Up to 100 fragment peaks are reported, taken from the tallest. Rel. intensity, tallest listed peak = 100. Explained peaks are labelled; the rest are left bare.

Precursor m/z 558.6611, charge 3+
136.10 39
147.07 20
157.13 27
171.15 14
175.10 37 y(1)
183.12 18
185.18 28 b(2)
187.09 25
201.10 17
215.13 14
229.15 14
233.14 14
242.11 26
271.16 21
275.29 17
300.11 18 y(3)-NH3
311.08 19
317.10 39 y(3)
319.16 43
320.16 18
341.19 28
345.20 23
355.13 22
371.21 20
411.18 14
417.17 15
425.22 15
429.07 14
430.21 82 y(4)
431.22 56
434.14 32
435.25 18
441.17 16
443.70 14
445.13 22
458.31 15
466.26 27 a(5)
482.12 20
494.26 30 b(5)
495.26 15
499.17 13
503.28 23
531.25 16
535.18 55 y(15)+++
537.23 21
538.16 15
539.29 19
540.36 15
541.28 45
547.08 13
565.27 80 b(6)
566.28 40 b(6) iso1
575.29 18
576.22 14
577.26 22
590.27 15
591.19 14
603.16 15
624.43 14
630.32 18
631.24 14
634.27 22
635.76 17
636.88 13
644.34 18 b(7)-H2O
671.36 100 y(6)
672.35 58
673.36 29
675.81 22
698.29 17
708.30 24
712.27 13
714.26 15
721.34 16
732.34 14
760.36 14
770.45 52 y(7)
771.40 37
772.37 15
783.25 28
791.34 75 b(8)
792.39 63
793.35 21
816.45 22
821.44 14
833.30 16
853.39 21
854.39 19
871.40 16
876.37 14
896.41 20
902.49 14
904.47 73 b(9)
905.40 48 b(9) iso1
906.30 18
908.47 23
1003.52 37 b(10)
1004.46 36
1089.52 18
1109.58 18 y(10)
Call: ALTAHAPEIVIQLAAR
Match confidence: near certain
Modifications: none | Monoisotopic mass: 1672.9624 Da | Precursor mass error: -0.6 ppm | Share of listed intensity explained: 33% | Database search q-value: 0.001 | From protein: Putative phosphonate metabolism protein PhnG K06166 PhnG protein (Tery_4997, Q10V13) | Residues: 11-26 | Neutral mass: 1672.961 Da | Residues the ladder does not order: T3-H5, P7-E8, I11-Q12

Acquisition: The analysed material came from Trichodesmium erythraeum IMS101. Recorded for this sample: strain: IMS101. Cleaved with trypsin. Tandem mass spectra were obtained on Orbitrap Fusion. Low-resolution MS/MS; allow 0.5 m/z on fragment masses.